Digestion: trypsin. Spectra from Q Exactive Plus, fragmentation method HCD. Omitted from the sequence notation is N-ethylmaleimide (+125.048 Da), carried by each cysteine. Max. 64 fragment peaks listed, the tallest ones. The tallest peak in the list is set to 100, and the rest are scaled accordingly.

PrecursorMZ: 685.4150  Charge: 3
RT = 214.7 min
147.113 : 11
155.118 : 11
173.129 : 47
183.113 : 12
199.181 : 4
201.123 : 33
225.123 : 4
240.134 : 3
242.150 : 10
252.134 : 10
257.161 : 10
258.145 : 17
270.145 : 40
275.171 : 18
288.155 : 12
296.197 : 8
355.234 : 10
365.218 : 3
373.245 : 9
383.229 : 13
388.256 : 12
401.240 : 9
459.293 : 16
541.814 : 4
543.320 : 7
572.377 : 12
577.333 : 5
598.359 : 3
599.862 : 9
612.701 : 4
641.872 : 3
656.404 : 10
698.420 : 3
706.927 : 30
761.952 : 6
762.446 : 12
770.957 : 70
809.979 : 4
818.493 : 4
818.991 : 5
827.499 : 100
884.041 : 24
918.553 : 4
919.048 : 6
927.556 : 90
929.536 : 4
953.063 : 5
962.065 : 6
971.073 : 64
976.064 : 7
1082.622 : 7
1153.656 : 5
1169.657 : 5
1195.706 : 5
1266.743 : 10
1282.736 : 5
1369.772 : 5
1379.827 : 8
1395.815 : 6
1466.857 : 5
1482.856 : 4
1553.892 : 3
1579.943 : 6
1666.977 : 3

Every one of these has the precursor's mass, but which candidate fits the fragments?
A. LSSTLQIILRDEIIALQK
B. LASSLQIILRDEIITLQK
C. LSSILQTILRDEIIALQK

Best fit: C

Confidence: 99%
Explained peaks: [(147.113, "y1"), (275.171, "y2"), (388.256, "y3"), (459.293, "y4"), (572.377, "y5"), (929.536, "y8"), (543.320, "y9(2+)"), (599.862, "y10(2+)"), (656.404, "y11(2+)"), (706.927, "y12(2+)"), (770.957, "y13(2+)"), (827.499, "y14(2+)"), (884.041, "y15(2+)"), (927.556, "y16(2+)"), (971.073, "y17(2+)"), (201.123, "b2"), (288.155, "b3"), (401.240, "b4"), (1369.772, "b12"), (1482.856, "b13"), (1666.977, "b15"), (257.161, "y2-H2O"), (258.145, "y2-NH3"), (1395.815, "y12-NH3"), (698.420, "y12-NH3(2+)"), (761.952, "y13-H2O(2+)"), (762.446, "y13-NH3(2+)"), (818.493, "y14-H2O(2+)"), (818.991, "y14-NH3(2+)"), (918.553, "y16-H2O(2+)"), (919.048, "y16-NH3(2+)"), (962.065, "y17-H2O(2+)"), (183.113, "b2-H2O"), (270.145, "b3-H2O"), (383.229, "b4-H2O"), (173.129, "a2"), (373.245, "a4"), (242.150, "int. LQ"), (355.234, "int. ILQ")]